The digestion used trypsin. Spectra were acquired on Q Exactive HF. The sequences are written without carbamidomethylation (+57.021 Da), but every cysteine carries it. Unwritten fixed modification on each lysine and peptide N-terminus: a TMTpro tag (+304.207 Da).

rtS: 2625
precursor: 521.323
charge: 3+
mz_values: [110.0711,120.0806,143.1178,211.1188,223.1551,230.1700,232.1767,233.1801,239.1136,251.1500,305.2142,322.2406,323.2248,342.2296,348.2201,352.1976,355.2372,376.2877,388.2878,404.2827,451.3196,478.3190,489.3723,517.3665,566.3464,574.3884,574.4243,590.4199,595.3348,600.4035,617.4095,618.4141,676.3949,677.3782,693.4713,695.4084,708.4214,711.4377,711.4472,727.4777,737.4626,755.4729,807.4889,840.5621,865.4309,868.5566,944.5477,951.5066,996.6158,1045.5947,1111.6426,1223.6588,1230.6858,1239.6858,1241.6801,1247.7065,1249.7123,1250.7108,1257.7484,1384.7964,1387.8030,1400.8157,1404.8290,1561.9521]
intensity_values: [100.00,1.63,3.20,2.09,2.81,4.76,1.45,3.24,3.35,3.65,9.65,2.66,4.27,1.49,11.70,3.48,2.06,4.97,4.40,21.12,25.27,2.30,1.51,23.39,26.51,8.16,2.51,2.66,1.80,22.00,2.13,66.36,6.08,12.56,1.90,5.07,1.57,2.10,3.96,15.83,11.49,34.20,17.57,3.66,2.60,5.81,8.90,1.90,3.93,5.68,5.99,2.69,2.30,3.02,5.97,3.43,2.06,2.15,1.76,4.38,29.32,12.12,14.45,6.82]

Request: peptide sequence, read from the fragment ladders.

The precursor sits at m/z 521.323 with charge 3+, so the neutral mass is 1560.947 Da.

From a start of water plus a proton (19.018), the y ions read from the C-terminal end:
y1 451.3196: +432.3018 = K(+304.21)
y2 566.3464: +115.0268 = D
y4 807.4889: +241.1425 = a gap consistent with L/I + Q
y5 944.5477: +137.0588 = H
y6 1045.5947: +101.0470 = T
Last y ion to MH+: 516.36 = a gap consistent with L/I + V, after taking off the terminal +304.21

b ions in order from the N-terminus, measured from a proton (1.007):
b1 404.2827: +403.2754 = V with the terminal +304.21
b2 517.3665: +113.0838 = L/I
b3 618.4141: +101.0476 = T
b4 755.4729: +137.0588 = H
b5 868.5566: +113.0837 = L/I
b6 996.6158: +128.0592 = Q
b7 1111.6426: +115.0268 = D
Mass difference, last b ion to MH+ minus H2O: 432.30 = K(+304.21)

The spectrum matches VITHLQDK, whose calculated mass is 1560.948 Da. Telling L from I takes more than these masses.

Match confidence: 99%
Peak assignments: Imm-H = 110.0711; b3 = 618.4141; b4 = 755.4729; y2 = 566.3464; y1 = 451.3196; b2 = 517.3665; b3-H2O = 600.4035; b1 = 404.2827; y4 = 807.4889; a4 = 727.4777; y3-NH3 = 677.3782; b4-H2O = 737.4626; intact tag = 305.2142; y5 = 944.5477; precursor = 1561.9521; y3-H2O = 676.3949; b7 = 1111.6426; b5 = 868.5566; y6 = 1045.5947; a1 = 376.2877; b6 = 996.6158; a5 = 840.5621; int. HL = 251.1500; int. ITH = 352.1976; int. TH = 239.1136; int. HL-CO = 223.1551; a3 = 590.4199; int. TH-CO = 211.1188; a2 = 489.3723